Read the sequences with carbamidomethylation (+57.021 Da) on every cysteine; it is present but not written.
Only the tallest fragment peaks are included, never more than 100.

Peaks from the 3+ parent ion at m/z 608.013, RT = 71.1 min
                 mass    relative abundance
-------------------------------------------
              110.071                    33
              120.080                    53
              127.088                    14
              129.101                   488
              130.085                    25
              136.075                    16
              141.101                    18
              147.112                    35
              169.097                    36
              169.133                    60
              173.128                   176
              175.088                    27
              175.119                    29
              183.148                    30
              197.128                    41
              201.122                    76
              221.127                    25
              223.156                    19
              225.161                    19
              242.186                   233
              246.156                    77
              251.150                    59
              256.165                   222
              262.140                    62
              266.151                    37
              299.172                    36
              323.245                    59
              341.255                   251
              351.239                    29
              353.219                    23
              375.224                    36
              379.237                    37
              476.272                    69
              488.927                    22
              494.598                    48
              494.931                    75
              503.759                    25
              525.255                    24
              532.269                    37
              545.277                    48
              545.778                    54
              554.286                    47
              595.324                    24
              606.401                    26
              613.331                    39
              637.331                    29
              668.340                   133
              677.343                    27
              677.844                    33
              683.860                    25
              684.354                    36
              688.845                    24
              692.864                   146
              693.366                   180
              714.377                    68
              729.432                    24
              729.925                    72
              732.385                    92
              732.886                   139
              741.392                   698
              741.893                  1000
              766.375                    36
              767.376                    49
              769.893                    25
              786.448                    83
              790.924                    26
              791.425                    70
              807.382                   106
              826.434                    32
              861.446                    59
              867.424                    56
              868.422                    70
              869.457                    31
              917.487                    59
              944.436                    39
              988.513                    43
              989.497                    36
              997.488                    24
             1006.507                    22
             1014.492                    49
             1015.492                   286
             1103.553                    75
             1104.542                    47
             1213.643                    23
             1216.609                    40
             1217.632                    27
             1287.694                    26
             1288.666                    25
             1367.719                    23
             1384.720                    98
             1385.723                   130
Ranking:
* LKVPPAINQFTHTLDK (confidence 0.99)
Calculated mass: 1821.0149 Da | Bond coverage: 13 of 15 | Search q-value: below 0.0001 | Protein match: 60S ribosomal protein L7a (RPL7A, A0A125YW75) | Residues: 82-97 | Measured neutral mass: 1821.017 Da | Residues the ladder does not order: L1-K2, P5-A6
Assignments: 110.071 is immonium H, 120.080 is immonium F, 129.101 is y1-H2O, 130.085 is y1-NH3, 147.112 is y1, 225.161 is b2-NH3, 242.186 is b2, 262.140 is y2, 266.151 is int PPA, 299.172 is int AIN, 323.245 is b3-H2O, 341.255 is b3, 351.239 is b7-H2O++, 375.224 is y3, 476.272 is y4, 494.598 is y13+++, 494.931 is y13+++ isotope, 595.324 is y5-H2O, 606.401 is b6, 613.331 is y5, 683.860 is y12-H2O++, 684.354 is y12-NH3++, 692.864 is y12++, 693.366 is y12++ isotope, 714.377 is y6, 732.385 is y13-H2O++, 732.886 is y13-H2O++ isotope, 741.392 is y13++, 741.893 is y13++ isotope, 790.924 is y14++, 861.446 is y7, 989.497 is y8, 1103.553 is y9, 1384.720 is y12, 1385.723 is y12 isotope

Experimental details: Sample source (organism): Toxoplasma gondii ME49. The sample: strain: ME49; extract: in-gel tryptic digest. Protein cleavage by trypsin. MS instrument: Orbitrap Eclipse.